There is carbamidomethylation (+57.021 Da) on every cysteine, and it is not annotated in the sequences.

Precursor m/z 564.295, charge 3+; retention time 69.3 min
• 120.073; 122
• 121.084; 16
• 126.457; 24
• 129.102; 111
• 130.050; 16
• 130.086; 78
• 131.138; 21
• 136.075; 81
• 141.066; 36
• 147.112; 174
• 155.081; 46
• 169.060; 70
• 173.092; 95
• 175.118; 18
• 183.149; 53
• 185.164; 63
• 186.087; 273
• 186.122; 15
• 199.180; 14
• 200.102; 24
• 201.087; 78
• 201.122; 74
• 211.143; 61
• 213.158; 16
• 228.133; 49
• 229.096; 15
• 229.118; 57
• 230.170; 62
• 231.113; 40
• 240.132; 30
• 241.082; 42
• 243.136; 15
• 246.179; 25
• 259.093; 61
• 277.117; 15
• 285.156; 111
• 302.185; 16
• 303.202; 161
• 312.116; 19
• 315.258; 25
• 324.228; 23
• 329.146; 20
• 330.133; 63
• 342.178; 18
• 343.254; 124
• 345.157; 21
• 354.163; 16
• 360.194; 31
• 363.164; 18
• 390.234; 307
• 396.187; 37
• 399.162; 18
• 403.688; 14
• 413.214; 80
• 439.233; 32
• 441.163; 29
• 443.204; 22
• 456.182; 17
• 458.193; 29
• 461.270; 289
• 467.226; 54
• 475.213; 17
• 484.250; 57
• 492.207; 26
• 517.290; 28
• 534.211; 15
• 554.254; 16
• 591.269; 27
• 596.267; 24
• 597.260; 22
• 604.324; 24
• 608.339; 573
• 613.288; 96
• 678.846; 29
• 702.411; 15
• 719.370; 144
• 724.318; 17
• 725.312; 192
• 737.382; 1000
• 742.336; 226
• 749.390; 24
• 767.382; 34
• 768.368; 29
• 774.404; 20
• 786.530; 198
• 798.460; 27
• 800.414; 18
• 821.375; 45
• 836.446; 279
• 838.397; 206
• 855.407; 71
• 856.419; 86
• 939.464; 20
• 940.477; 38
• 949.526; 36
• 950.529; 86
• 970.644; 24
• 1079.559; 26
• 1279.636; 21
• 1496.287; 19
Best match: ANVQAEELVEFASGVK - 99%
Modifications: none | Molecular formula: C74H119N19O26 | Theoretical neutral mass: 1689.8574 Da | Bond coverage: 14 of 15 | Measured neutral mass: 1689.863 Da
Identified fragments:
y1 147.112
y2 246.179
y3 303.202
y4 390.234
y5 461.270
y6 608.339
y7 737.382
y8 836.446
y9 949.526
b2 186.087
b3 285.156
b4 413.214
b5 484.250
b6 613.288
b7 742.336
y1-H2O 129.102
y1-NH3 130.086
y7-H2O 719.370
b2-NH3 169.060
b4-NH3 396.187
b5-NH3 467.226
b6-NH3 596.267
b7-H2O 724.318
b7-NH3 725.312
b8-NH3 838.397
internal AE-CO 173.092
internal LV-CO 185.164
internal QA 200.102
internal AE 201.087
internal VE-CO 201.122
internal LV 213.158
internal VQ 228.133
internal VE 229.118
internal EE-H2O 241.082
internal EL 243.136
internal EE 259.093
internal EF 277.117
internal QAE 329.146
internal NVQ 342.178
internal FASG 363.164

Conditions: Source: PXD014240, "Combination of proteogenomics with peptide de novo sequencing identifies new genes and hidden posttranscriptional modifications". The sample under study is from Sordaria macrospora. Conditions of this sample: strain: R19027 (wild type); genotype: wild type; genome: PRJNA391581; material: mycelium; time: 7 days; medium: BMM liquid medium; method: trypsin digestion, pH 8. Enzyme: trypsin.